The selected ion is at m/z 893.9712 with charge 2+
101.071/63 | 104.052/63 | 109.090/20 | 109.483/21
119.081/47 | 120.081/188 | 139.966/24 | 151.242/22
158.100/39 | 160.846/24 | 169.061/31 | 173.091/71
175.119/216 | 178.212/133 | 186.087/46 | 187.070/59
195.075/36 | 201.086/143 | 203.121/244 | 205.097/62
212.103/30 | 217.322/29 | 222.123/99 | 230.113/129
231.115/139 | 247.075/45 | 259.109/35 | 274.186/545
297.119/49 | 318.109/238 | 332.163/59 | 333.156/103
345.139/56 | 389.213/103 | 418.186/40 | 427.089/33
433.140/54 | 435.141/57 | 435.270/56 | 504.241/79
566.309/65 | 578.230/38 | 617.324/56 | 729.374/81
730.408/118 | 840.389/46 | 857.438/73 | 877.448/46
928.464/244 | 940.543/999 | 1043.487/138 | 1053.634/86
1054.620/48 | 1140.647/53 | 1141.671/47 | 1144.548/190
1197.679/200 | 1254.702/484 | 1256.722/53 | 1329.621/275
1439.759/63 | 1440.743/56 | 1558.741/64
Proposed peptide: AEFGQGGSLPILLDDVR [very high]
Precursor error: +1.0 ppm
Share of listed intensity explained: 50%
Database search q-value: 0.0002
Precursor neutral mass: 1785.928 Da
Order taken from the database: A1-E2, F3-Q5, G7-S8, P10-I11
Fragment matches: immonium Q = 101.07, immonium F = 120.08, a2 = 173.09, y1 = 175.12, int. GQ = 186.09, b2 = 201.09, int. FG = 205.10, y2 = 274.19, int. FGQ = 333.16, y3 = 389.21, y4 = 504.24, y5 = 617.32, y6 = 730.41, y8 = 940.54, y9 = 1053.63, y11 = 1197.68, y12 = 1254.70

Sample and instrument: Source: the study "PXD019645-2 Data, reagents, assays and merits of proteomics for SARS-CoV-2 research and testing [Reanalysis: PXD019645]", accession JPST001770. The peptides come from proteins digested with trypsin. MS used: Orbitrap Fusion Lumos.